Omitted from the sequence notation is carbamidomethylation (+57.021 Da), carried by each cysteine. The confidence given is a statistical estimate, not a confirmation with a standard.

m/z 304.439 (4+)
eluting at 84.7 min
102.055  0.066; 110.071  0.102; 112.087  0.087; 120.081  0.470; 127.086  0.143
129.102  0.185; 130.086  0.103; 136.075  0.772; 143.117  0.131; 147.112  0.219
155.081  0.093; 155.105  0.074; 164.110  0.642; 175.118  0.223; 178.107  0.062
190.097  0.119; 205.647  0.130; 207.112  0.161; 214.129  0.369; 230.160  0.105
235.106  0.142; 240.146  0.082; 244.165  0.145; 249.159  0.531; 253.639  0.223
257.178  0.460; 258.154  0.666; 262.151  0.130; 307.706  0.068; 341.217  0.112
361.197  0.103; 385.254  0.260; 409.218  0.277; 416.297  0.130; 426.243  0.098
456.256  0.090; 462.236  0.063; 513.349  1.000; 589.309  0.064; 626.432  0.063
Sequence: RTPAYIPIRK (confident, 99%)
Theoretical neutral mass: 1213.7295 Da | Cleavages seen: 7 of 9 | Taxon: Homo sapiens
Labelled peaks: y(1) = 147.11 | y(3) = 416.30 | y(4) = 513.35 | y(4)++ = 257.18 | y(5) = 626.43 | b(2) = 258.15 | b(3)++ = 178.11 | b(4) = 426.24 | b(5) = 589.31 | y(1)-H2O = 129.10 | y(1)-NH3 = 130.09 | b(2)-H2O = 240.15 | b(4)-NH3 = 409.22 | a(2) = 230.16 | int(AY-CO) = 207.11 | int(AY) = 235.11 | imm(R-NH3) = 112.09 | imm(Y) = 136.08

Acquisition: The biological material was derived from Homo sapiens. Conditions of this sample: material: primary fallopian tube epithelial cells. Peptides were generated by digestion with trypsin. Dissociation method: HCD.